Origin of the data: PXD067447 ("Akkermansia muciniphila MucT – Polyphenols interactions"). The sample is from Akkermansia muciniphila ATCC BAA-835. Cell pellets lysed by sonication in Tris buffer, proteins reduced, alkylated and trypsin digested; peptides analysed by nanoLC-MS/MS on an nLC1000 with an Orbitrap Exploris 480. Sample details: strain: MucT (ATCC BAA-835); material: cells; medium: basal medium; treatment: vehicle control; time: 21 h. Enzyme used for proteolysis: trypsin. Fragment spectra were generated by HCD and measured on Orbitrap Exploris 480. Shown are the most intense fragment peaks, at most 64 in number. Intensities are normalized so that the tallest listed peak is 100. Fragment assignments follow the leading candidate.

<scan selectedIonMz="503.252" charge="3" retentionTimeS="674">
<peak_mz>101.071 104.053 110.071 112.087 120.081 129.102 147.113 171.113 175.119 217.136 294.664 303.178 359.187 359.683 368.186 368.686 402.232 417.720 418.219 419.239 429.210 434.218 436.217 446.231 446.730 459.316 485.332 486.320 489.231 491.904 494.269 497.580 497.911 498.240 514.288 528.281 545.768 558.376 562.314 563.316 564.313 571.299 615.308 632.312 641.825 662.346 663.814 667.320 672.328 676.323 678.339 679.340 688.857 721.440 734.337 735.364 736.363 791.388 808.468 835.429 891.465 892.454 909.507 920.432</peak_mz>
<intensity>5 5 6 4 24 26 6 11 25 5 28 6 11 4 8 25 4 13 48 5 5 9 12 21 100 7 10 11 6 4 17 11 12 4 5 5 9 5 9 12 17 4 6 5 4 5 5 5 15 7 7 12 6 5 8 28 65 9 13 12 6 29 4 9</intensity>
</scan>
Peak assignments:
imm. Q	101.071
imm. M	104.053
imm. R-17	112.087
imm. F	120.081
y1	175.119
y4^2	294.664
y5^2	359.187
b3	418.219
y7^2	489.231
prec-17^3	497.580
prec-17^3 13C	497.911
y8^2	545.768
y4-17	571.299
y9-17^2	615.308
b5	662.346
b10^2	667.320
y10-17^2	672.328
b6	791.388
b7	920.432
First choice: FNRLMEEQRER
Confidence: confident
PTMs: none
Molecular formula: C62H102N22O20S
Theoretical neutral mass: 1506.7361 Da
Intensity explained: 29%
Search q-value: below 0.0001
Residues the ladder does not order: F1-R3, Q8-E10